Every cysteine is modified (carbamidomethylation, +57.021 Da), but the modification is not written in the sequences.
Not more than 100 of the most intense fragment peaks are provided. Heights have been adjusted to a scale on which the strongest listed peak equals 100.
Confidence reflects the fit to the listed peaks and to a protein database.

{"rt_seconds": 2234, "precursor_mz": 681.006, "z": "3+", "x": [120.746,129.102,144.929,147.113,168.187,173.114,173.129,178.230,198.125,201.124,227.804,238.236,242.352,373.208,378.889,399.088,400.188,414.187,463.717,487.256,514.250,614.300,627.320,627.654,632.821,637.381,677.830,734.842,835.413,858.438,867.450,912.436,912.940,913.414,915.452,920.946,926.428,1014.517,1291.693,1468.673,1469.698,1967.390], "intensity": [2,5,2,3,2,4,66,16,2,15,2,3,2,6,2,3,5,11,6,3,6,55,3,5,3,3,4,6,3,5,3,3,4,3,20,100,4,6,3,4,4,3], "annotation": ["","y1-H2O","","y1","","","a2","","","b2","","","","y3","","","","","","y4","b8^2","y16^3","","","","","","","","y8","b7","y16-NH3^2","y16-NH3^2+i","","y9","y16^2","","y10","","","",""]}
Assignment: TVPERFHCVGGSVQNPEK
Match confidence: 0.90
Alternatives: none in contention
Modifications: only the fixed ones
Molecular formula: C87H137N27O28S
Calculated mass: 2039.9847 Da
Explained intensity: 73%
Bonds covered: 8 of 17
From protein: Neuroendocrine convertase 2 (Pcsk2, P21661)
Measured neutral mass: 2039.996 Da

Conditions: Species of origin: Mus musculus. The proteins had been digested by trypsin. Acquired on Orbitrap Fusion Lumos with HCD.